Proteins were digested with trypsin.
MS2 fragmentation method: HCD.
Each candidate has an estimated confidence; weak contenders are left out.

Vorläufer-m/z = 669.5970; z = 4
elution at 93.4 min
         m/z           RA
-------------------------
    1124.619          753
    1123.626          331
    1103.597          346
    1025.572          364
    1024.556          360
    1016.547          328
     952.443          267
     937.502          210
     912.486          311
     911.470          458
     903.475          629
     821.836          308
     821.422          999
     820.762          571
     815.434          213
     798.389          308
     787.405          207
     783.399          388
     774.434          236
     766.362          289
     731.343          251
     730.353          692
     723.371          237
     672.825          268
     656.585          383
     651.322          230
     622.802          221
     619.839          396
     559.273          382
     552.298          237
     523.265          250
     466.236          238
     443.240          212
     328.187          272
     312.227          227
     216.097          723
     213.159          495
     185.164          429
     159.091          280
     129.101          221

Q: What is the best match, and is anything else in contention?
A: SQLSHHLQDALNDLSIEEKEQLK - almost certain

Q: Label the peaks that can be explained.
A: 774.434 y(6) | 903.475 y(7) | 1016.547 y(8) | 1103.597 y(9) | 552.298 y(9)^2 | 723.371 y(12)^2 | 815.434 y(14)^2 | 820.762 y(21)^3 | 216.097 b(2) | 466.236 b(8)^2 | 559.273 b(10)^2 | 672.825 b(12)^2 | 730.353 b(13)^2 | 129.101 y(1)-18 | 443.240 y(7)-18^2

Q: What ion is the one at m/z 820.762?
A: Peak at m/z 820.762, assigned y(21)^3: the last 21 residues (LSHHLQDALNDLSIEEKEQLK), charge 3+.

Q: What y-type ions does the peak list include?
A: y6, y7, y8, y9, y12, y14 and y21.

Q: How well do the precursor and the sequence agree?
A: Calculated m/z: 669.5963; error: +1.0 ppm.

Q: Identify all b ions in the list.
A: b2, b8, b10, b12 and b13.